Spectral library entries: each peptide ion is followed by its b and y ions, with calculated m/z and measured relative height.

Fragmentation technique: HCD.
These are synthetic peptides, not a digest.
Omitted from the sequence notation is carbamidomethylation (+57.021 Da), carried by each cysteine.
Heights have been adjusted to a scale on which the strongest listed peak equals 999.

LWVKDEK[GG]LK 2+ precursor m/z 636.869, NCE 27
147.113, 160 = y1;
260.197, 60 = y2;
300.171, 839 = b2;
399.239, 150 = b3;
437.753, 70 = y6++;
487.287, 440 = y7++;
502.335, 60 = y3;
580.327, 619 = y8++;
631.377, 140 = y4;
642.361, 90 = b5;
746.404, 659 = y5;
874.499, 789 = y6;
973.568, 999 = y7;
1013.541, 70 = b7;
1126.625, 110 = b8

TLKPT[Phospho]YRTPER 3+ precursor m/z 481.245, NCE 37
175.119, 999 = y1;
215.139, 190 = b2;
329.685, 50 = y5++;
401.214, 250 = y3;
411.217, 799 = y6++;
440.287, 90 = b4;
470.736, 40 = b7++;
502.262, 619 = y4;
821.426, 90 = y6

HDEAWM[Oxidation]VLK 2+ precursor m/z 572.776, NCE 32
147.113, 719 = y1;
253.093, 999 = b2;
260.197, 626 = y2;
320.130, 107 = b5++;
359.265, 200 = y3;
382.136, 173 = b3;
393.647, 759 = b6++;
443.182, 40 = b7++;
453.173, 320 = b4;
506.301, 93 = y4;
639.252, 480 = b5;
692.380, 93 = y5;
763.417, 133 = y6;
786.288, 746 = b6;
885.356, 613 = b7;
892.460, 293 = y7;
998.440, 200 = b8;
1007.487, 546 = y8

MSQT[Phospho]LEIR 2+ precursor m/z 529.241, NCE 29
175.119, 539 = y1;
219.080, 440 = b2;
288.203, 939 = y2;
417.246, 999 = y3;
420.205, 320 = y6++;
463.721, 500 = y7++;
530.330, 799 = y4;
711.344, 230 = y5;
926.434, 739 = y7

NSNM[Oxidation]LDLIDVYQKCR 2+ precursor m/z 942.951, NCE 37
175.119, 160 = y1;
202.082, 340 = b2;
316.125, 190 = b3;
335.150, 180 = y2;
463.161, 240 = b4;
463.245, 140 = y3;
591.303, 180 = y4;
691.272, 80 = b6;
754.366, 370 = y5;
853.435, 669 = y6;
968.462, 999 = y7;
1081.546, 579 = y8;
1194.630, 549 = y9;
1309.657, 599 = y10;
1422.741, 300 = y11

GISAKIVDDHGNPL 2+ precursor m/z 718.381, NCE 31
171.113, 150 = b2;
229.155, 999 = y2;
258.145, 120 = b3;
329.182, 80 = b4;
343.198, 60 = y3;
457.277, 60 = b5;
518.775, 80 = b10++;
537.278, 60 = y5;
547.285, 190 = b11++;
554.293, 40 = y10++;
570.361, 170 = b6;
589.812, 30 = y11++;
604.307, 739 = b12++;
633.328, 120 = y12++;
652.305, 60 = y6;
652.833, 100 = b13++;
669.429, 90 = b7;
767.332, 110 = y7;
784.456, 100 = b8;
866.400, 190 = y8;
899.483, 80 = b9;
979.484, 220 = y9;
1036.542, 90 = b10;
1093.564, 70 = b11;
1107.579, 80 = y10;
1178.616, 40 = y11;
1207.607, 320 = b12;
1265.648, 70 = y12

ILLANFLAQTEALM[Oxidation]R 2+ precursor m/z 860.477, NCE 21
175.119, 130 = y1;
227.175, 280 = b2;
322.154, 210 = y2;
340.259, 250 = b3;
411.297, 200 = b4;
435.238, 240 = y3;
506.276, 370 = y4;
525.340, 150 = b5;
635.318, 250 = y5;
672.408, 390 = b6;
690.851, 130 = y12++;
736.366, 460 = y6;
747.393, 450 = y13++;
785.492, 290 = b7;
803.935, 60 = y14++;
856.529, 180 = b8;
864.424, 559 = y7;
935.461, 999 = y8;
984.588, 200 = b9;
1048.546, 629 = y9;
1085.635, 90 = b10;
1195.614, 270 = y10;
1214.678, 100 = b11;
1285.715, 100 = b12;
1309.657, 340 = y11;
1380.694, 190 = y12;
1398.799, 70 = b13;
1493.778, 80 = y13;
1545.834, 40 = b14

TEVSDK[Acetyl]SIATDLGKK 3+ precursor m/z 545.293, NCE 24
147.113, 10 = y1;
231.098, 290 = b2;
330.166, 30 = b3;
351.669, 10 = b6++;
366.716, 10 = y7++;
445.313, 20 = y4;
466.774, 10 = y9++;
551.827, 40 = y10++;
609.340, 50 = y11++;
652.856, 370 = y12++;
661.388, 40 = y6;
702.391, 999 = y13++;
732.425, 100 = y7;
766.912, 80 = y14++;
789.362, 10 = b7;
845.509, 20 = y8;
932.541, 30 = y9